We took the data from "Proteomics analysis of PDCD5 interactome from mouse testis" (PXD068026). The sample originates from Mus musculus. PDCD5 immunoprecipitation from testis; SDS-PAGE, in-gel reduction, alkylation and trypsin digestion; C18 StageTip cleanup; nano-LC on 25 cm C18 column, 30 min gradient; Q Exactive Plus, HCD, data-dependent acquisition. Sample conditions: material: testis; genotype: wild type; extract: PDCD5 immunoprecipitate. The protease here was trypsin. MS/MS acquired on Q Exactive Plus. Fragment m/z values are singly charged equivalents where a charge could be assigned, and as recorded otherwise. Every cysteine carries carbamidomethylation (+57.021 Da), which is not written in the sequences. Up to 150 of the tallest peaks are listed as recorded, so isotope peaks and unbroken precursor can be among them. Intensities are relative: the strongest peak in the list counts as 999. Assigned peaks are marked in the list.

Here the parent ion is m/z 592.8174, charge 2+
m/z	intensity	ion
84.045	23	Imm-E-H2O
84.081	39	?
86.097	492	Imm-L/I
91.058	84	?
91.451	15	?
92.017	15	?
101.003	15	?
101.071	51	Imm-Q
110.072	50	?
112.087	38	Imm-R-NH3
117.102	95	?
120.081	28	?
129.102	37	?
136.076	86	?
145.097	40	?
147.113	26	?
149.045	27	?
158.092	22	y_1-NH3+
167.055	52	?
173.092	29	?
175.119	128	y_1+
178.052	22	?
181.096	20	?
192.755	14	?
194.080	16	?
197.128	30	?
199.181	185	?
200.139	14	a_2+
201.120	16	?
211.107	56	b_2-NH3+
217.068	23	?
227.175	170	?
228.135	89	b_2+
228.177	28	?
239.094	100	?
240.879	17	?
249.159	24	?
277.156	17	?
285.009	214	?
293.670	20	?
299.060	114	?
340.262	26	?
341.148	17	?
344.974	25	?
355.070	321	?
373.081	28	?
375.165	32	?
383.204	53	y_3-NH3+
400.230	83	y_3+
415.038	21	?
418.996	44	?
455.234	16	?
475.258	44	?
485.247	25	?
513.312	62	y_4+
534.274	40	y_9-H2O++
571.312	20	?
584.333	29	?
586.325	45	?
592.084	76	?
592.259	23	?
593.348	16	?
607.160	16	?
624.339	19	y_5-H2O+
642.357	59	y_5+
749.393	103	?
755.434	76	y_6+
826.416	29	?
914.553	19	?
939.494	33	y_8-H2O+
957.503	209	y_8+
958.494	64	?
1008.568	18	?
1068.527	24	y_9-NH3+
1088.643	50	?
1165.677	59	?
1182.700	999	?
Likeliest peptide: VQSDLELPQR (confident)
Mods: none; Molecular formula: C50H85N15O18; Monoisotopic mass: 1183.6197 Da; Explained intensity: 29%; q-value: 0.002; Protein: Chaperonin containing TCP1 subunit 8-like 1 (Cct8l1, Q80YT3); Protein positions: 14-23; Precursor neutral mass: 1183.620 Da